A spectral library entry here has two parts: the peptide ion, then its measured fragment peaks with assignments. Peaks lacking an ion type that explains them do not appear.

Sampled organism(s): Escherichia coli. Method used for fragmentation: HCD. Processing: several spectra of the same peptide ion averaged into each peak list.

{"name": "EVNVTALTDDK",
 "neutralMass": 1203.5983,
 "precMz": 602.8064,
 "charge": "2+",
 "peaks": [[84.045, 17, "immonium E-H2O"], [84.081, 12, "immonium K-NH3"], [86.097, 61, "immonium L/I"], [87.056, 17, "immonium N"], [102.055, 16, "a1"], [129.102, 17, "y1-H2O"], [147.113, 16, "y1"], [201.123, 100, "a2"], [211.108, 33, "b2-H2O"], [229.118, 20, "b2"], [262.140, 28, "y2"], [325.150, 61, "b3-H2O"], [343.161, 24, "b3"], [377.166, 16, "y3"], [478.214, 31, "y4"], [591.298, 23, "y5"], [662.335, 32, "y6"], [763.383, 72, "y7"], [862.451, 13, "y8"], [976.495, 23, "y9"]]}
Probability correct: 99%

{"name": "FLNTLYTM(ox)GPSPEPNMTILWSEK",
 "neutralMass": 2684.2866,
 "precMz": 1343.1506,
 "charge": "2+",
 "peaks": [[198.088, 17, "internal NT-H2O"], [212.103, 19, "internal PN"], [216.098, 27, "internal NT"], [233.165, 24, "a2"], [261.159, 28, "b2"], [363.188, 93, "y3"], [375.203, 21, "b3"], [458.240, 37, "b4-H2O"], [476.251, 36, "b4"], [549.267, 83, "y4"], [561.340, 19, "a5"], [571.325, 27, "b5-H2O"], [589.336, 19, "b5"], [662.352, 80, "y5"], [735.377, 19, "b6-NH3"], [775.434, 24, "y6"], [876.484, 25, "y7"], [1218.620, 100, "y10"], [1444.715, 66, "y12"], [1628.799, 53, "y14"], [1685.823, 79, "y15"], [1832.858, 25, "y16"], [1869.911, 23, "y17-CH4SO"], [1933.907, 33, "y17"], [2096.961, 28, "y18"]]}
Probability correct: 99%

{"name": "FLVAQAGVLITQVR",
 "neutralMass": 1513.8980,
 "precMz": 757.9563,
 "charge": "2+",
 "peaks": [[101.071, 15, "immonium Q"], [120.081, 69, "immonium F"], [143.118, 10, "internal VA-CO"], [158.093, 6, "y1-NH3"], [171.113, 18, "internal VA"], [175.119, 51, "y1"], [199.180, 11, "internal LI-CO"], [227.176, 12, "internal LI"], [233.165, 57, "a2"], [261.160, 100, "b2"], [299.172, 17, "internal VAQ"], [328.166, 23, "internal AQAG"], [360.229, 31, "b3"], [431.267, 13, "b4"], [503.294, 29, "y4"], [616.382, 22, "y5"], [729.463, 44, "y6"], [828.533, 13, "y7"], [885.547, 87, "y8"], [956.592, 71, "y9"], [1155.691, 48, "y11"], [1254.756, 16, "y12"]]}
Probability correct: 99%

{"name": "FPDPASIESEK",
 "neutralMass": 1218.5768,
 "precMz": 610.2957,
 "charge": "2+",
 "peaks": [[86.097, 100, "immonium L/I"], [102.055, 15, "immonium E"], [120.081, 84, "immonium F"], [129.102, 35, "y1-H2O"], [130.086, 16, "y1-NH3"], [141.102, 14, "internal PA-CO"], [147.113, 24, "y1"], [169.097, 12, "internal PA"], [173.128, 7, "internal SI-CO"], [201.123, 15, "internal SI"], [217.133, 19, "a2"], [238.118, 7, "internal PAS-H2O"], [245.128, 9, "b2"], [256.129, 11, "internal PAS"], [360.155, 13, "b3"], [363.187, 14, "y3"], [430.721, 24, "y8²⁺"], [492.229, 10, "y4"], [536.762, 8, "y10²⁺"], [692.345, 15, "y6"], [763.382, 10, "y7"], [860.435, 42, "y8"], [975.461, 10, "y9"]]}
Probability correct: 99%